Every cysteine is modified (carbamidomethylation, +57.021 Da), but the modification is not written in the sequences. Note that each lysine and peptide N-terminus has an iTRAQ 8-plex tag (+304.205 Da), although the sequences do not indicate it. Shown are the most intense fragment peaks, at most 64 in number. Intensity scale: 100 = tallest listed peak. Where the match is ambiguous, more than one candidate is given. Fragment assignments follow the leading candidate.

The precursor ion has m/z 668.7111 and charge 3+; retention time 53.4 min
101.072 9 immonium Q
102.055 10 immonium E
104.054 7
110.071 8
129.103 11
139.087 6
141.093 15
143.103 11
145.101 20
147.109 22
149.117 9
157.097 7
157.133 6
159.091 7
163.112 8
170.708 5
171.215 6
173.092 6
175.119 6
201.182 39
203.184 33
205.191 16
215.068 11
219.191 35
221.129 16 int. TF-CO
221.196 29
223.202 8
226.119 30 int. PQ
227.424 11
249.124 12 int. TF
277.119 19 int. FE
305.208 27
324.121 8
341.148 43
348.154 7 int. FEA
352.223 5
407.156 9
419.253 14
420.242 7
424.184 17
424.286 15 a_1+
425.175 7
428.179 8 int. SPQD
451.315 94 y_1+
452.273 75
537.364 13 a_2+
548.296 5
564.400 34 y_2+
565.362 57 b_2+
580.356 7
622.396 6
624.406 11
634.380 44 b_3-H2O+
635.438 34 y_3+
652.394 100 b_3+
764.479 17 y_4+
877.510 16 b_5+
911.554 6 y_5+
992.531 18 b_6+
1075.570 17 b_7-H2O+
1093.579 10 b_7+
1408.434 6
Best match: FLSPQDTFEALK, probability 0.99
Modifications: only the fixed ones
Molecular formula: C79[13C]14H146N20[15N]2O26
Theoretical neutral mass: 2003.1189 Da
Mass error: -3.7 ppm
Explained intensity: 50%
Residues the ladder does not order: F1-L2, P4-Q5

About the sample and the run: Source organism: Capra hircus. Recorded for this sample: strain: Anhui white goat; material: ovary; itraq mix: prepubertal and pubertal ovaries. Proteins were subjected to digestion with trypsin. Instrument: Q Exactive HF.